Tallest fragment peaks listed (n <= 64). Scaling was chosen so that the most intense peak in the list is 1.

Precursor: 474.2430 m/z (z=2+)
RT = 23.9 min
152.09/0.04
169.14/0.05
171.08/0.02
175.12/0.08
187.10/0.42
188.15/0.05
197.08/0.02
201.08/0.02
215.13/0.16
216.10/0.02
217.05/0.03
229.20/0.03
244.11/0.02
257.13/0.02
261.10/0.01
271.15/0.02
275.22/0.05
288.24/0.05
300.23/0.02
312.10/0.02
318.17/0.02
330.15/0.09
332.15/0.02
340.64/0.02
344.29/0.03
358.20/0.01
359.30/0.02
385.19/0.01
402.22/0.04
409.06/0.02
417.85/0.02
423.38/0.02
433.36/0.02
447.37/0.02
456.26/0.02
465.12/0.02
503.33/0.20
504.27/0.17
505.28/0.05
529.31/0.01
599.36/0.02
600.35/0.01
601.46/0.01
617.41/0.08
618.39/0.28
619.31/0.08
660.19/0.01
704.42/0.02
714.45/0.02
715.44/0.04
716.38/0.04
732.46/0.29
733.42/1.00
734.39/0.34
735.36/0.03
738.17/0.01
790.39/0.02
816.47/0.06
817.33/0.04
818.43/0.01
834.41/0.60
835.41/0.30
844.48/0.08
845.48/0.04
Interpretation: LTDDTNIR
Match confidence: 99%
PTMs: none; Precursor mass error: -0.6 ppm; Matched intensity: 70%; Bonds covered: 7 of 7; Precursor neutral mass: 946.471 Da; Order taken from the database: none
Matched peaks: y1 175.12, y2 288.24, y3 402.22, y4 503.33, y5 618.39, y6 733.42, y7 834.41, y7(2+) 417.85, b2 215.13, b3 330.15, y6-18 715.44, y7-18 816.47, b2-18 197.08, a2 187.10, y5 M+1 619.31, y6 M+1 734.39, y7 M+1 835.41

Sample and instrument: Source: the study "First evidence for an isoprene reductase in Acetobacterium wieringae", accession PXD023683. The peptides result from digestion with trypsin. Setup: Orbitrap Fusion Lumos, HCD. Expect fragment mass errors of up to 0.5 m/z.